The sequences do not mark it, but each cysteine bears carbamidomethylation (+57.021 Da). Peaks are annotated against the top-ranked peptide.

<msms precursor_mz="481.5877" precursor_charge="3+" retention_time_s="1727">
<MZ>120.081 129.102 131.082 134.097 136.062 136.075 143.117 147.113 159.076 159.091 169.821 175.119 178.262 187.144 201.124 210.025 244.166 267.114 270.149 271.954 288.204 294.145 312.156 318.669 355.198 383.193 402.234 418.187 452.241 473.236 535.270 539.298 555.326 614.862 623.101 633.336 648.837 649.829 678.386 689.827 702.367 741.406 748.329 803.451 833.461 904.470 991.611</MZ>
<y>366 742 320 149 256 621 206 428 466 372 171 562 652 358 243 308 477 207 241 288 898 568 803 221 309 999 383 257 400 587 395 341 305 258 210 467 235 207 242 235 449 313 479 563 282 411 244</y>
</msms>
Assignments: 147.113 y1, 244.166 y2, 402.234 y4, 539.298 y5, 270.149 y5++, 702.367 y6, 473.236 y8++, 555.326 b5, 741.406 b6, 904.470 b7, 648.837 b11++, 129.102 y1-H2O, 136.075 Imm-Y, 159.091 Imm-W
Ranking:
  ERIVGWYHTGPK, probability 99%
Explained intensity: 32%
Cleavages seen: 7 of 11
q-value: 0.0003
Source protein: 26S proteasome non-ATPase regulatory subunit 7 (Psmd7, P26516)
Species: Mus musculus
Measured neutral mass: 1441.741 Da
Residues the ladder does not order: E1-V4, T9-G10

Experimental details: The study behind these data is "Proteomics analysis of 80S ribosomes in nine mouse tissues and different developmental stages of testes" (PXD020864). The sample comes from Mus musculus. Sample conditions: material: liver; time: adult; extract: 80S ribosome (monosome) proteins. The protein sample was treated with trypsin for digestion. Instrument: Orbitrap Fusion Lumos (fragmentation by HCD).